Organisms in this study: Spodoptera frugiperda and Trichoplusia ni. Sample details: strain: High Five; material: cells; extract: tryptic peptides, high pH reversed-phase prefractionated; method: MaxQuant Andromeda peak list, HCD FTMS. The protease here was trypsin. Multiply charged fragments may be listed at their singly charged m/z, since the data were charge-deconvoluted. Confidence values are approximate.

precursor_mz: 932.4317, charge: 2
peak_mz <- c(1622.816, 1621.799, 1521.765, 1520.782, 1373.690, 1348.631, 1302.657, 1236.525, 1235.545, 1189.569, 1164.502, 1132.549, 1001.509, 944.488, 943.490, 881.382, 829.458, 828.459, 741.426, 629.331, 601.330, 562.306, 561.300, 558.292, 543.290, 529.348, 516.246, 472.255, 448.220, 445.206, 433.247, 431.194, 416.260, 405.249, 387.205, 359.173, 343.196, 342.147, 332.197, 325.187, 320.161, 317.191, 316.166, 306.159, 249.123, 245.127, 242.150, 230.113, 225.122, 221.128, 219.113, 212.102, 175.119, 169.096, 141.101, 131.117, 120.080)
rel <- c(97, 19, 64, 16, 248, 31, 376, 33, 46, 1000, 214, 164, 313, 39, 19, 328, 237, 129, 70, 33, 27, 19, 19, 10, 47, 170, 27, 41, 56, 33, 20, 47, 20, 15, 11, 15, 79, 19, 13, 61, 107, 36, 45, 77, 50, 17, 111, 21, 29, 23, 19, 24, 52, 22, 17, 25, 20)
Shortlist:
  APFAELAPADPSFEDMR [99%]
Modifications: none
Formula: C83H122N20O27S
Bond coverage: 9 of 16
Residues whose order the peaks leave open: A1-P2, P8-D10, P11-D15
Explained peaks: immonium F 120.080; a2 141.101; b2 169.096; y1 175.119; y2 306.159; b3 316.166; b4 387.205; b5 516.246; b6 629.331; y7 881.382; y10 1164.502; y11 1235.545; y12 1348.631